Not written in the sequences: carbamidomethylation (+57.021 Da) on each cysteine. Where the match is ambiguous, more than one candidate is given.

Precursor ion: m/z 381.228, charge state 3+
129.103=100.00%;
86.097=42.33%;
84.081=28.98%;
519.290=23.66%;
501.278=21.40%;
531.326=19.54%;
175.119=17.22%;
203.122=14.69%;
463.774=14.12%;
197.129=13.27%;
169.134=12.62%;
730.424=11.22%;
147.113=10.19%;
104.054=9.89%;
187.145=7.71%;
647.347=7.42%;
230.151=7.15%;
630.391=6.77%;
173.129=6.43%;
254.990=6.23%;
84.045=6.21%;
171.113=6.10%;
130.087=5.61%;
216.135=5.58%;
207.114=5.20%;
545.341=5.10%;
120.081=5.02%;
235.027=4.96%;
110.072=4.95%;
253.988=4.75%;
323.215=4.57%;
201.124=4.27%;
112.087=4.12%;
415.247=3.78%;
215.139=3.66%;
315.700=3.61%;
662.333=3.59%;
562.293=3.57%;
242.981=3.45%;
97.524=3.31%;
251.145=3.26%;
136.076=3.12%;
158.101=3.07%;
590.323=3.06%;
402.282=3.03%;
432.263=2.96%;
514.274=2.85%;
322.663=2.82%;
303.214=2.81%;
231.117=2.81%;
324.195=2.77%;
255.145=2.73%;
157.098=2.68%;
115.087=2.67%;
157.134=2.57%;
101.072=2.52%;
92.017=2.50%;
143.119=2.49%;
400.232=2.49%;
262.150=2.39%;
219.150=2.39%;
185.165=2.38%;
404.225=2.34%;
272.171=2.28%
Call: SKPVTKPSAAR (firm)
Chemical formula: C49H88N16O15
Monoisotopic mass: 1140.6615 Da
Explained intensity: 21%
Bonds covered: 6 of 10
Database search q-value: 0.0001
Organism: Arabidopsis thaliana
Peak assignments: K-NH3 immonium 84.081, R-NH3 immonium 112.087, b3²⁺ 157.098, y1 175.119, b2 216.135, y5²⁺ 251.145, y4 404.225, y8²⁺ 415.247, y9²⁺ 463.774, y5 501.278, y7 730.424

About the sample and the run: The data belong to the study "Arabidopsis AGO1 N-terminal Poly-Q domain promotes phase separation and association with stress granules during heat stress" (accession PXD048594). Organism of origin: Arabidopsis thaliana. Experimental condition: material: seedlings, GFP immunoprecipitate. Proteins were proteolysed with trypsin. Tandem mass spectra were obtained on Q Exactive Plus.